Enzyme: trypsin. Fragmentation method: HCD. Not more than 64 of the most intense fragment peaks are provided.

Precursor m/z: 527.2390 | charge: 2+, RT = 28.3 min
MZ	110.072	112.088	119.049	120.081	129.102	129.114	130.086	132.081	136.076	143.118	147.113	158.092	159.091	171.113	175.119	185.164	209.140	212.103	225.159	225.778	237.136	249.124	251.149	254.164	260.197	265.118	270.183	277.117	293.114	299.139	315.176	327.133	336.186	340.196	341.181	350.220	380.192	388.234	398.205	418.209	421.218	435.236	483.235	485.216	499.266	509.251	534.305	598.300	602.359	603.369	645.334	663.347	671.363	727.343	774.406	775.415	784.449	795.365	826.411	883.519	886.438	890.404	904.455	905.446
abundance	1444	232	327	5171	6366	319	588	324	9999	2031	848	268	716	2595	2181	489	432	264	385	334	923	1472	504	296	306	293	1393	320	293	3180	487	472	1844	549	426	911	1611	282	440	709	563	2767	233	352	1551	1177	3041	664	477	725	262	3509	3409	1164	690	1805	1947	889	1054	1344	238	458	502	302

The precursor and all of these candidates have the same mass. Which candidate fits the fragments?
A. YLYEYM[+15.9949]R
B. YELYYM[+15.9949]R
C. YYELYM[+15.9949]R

Answer: C
Matched b and y ion counts: 3 for A, 4 for B and 6 for C.

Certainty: 99%
Annotated peaks:
112.088  imm R-NH3
129.114  imm R
136.076  imm Y
158.092  y1-NH3
175.119  y1
299.139  a2
327.133  b2
421.218  y3-CH4SO
485.216  y3
598.300  y4
663.347  y5-CH4SO
727.343  y5
826.411  y6-CH4SO
890.404  y6
Looks chimeric with: AVVIHVPYR, charge 2, m/z 527.31; its peaks: b2 171.113, b3 270.183, y3 435.236, y4 534.305, y5 671.363, y6 784.449, y7 883.519